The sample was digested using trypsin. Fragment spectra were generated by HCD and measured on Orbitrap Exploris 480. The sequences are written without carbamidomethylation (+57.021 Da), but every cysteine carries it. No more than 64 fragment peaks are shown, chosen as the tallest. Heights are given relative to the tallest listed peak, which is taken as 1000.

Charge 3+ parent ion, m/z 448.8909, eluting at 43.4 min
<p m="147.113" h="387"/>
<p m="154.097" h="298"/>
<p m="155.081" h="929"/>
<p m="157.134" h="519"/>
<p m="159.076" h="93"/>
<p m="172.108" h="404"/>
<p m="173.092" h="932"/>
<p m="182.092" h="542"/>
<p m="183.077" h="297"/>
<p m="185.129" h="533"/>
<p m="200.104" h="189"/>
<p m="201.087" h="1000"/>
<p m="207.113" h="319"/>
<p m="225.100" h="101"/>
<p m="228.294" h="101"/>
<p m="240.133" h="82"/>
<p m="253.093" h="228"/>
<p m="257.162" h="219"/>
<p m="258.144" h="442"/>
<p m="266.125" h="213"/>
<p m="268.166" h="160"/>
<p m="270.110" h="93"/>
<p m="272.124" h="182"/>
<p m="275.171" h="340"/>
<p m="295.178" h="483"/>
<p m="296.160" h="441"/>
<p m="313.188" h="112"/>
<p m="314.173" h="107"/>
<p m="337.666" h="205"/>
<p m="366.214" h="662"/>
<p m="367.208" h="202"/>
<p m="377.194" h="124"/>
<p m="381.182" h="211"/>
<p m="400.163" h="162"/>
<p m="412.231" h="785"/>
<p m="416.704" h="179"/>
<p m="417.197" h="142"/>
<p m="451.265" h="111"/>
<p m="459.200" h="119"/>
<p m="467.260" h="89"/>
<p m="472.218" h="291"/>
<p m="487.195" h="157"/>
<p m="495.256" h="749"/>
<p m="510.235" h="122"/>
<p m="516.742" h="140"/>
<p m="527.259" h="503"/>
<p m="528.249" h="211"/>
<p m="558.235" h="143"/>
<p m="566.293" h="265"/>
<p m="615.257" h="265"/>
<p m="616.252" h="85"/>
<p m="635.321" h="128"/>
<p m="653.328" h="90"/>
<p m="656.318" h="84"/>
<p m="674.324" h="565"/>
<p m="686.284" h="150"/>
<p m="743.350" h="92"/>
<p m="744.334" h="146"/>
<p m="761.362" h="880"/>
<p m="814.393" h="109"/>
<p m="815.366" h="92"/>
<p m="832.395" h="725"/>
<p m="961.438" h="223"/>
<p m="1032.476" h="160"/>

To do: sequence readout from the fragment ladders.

Neutral precursor mass: 1343.651 Da, from m/z 448.8909 at charge 3+.

From a start of water plus a proton (19.018), the y ions read from the C-terminal end:
y1 147.113: +128.095 = K
y2 275.171: +128.058 = Q
y3 412.231: +137.060 = H
y4 527.259: +115.028 = D
y5 674.324: +147.065 = F
y6 761.362: +87.038 = S
y7 832.395: +71.033 = A
y8 961.438: +129.043 = E
y9 1032.476: +71.038 = A
From: last y ion; to: whole peptide (MH+); difference: 312.18 = a stretch of undetermined residues

b ions read from the N-terminal end; the starting point is a proton (1.007):
b2 200.104: +199.097 = a gap (could be A + Q, in either order)
b3 313.188: +113.084 = L/I

What the steps support is <199.097>LAEASFDHQK; they leave the rest open. Leu and Ile weigh the same, so both are written L.

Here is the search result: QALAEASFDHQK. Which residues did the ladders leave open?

199.097 Da is QA, whose residues add up to 199.096.
The peptide's calculated mass is 1343.647 Da.

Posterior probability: 99%
Fragment matches:
147.113: y1
157.134: internal AL-28
159.076: internal AS
172.108: a2
173.092: internal AE-28
182.092: b2-18
183.077: b2-17
185.129: internal AL
200.104: b2
201.087: internal AE
225.100: internal DH-28
253.093: internal DH
257.162: y2-18
258.144: y2-17
266.125: internal HQ
272.124: internal AEA
275.171: y2
295.178: b3-18
296.160: b3-17
313.188: b3
314.173: internal LAE
337.666: y5^2
366.214: b4-18
381.182: y6^2
400.163: internal FDH
412.231: y3
416.704: y7^2
472.218: y8-18^2
487.195: internal SFDH
495.256: b5-18
510.235: y4-17
516.742: y9^2
527.259: y4
566.293: b6-18
653.328: b7-18
656.318: y5-18
674.324: y5
743.350: y6-18
744.334: y6-17
761.362: y6
814.393: y7-18
815.366: y7-17
832.395: y7
961.438: y8
1032.476: y9